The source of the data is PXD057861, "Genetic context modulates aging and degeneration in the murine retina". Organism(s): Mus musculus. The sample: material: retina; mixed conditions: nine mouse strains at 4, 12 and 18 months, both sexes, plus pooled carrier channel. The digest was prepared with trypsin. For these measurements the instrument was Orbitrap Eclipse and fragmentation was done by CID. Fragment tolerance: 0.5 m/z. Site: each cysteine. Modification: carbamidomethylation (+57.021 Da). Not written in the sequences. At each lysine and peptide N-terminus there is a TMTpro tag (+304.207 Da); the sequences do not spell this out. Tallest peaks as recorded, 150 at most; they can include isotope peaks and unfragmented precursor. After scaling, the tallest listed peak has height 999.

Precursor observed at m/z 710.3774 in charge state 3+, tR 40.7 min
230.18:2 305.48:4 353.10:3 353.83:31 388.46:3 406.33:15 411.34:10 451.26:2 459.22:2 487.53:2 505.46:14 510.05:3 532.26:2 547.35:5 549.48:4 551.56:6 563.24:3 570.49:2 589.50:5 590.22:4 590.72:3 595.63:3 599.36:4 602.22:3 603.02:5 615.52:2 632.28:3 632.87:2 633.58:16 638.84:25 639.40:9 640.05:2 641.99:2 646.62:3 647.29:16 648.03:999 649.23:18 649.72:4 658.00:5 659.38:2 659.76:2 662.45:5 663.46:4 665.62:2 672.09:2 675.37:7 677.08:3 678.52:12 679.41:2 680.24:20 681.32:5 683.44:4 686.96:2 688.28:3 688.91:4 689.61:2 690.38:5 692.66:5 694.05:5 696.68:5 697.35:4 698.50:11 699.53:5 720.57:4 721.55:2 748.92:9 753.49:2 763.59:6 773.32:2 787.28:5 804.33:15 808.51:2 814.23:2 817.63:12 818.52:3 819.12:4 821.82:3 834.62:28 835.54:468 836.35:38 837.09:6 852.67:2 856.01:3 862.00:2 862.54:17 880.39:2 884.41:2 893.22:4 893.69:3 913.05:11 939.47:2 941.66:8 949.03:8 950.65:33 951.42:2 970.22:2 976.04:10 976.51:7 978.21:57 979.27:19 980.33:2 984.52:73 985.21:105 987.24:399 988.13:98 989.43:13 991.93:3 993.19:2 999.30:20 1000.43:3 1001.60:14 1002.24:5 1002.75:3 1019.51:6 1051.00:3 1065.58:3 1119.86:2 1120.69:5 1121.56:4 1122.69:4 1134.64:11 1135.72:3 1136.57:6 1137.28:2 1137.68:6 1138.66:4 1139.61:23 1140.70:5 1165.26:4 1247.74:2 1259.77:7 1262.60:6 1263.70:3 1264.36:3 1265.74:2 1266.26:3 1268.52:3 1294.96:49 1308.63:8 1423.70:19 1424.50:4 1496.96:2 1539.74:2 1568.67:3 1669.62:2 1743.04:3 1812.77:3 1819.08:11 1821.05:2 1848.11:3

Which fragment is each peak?
ion	m/z
y8²⁺	648.03
b5	835.54
b12²⁺	978.21
b5 iso1	836.35
y5	950.65
y3²⁺	353.83
y8-H2O²⁺	638.84

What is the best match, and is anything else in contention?
TVQSDPSCEDVKR, almost certain, 99%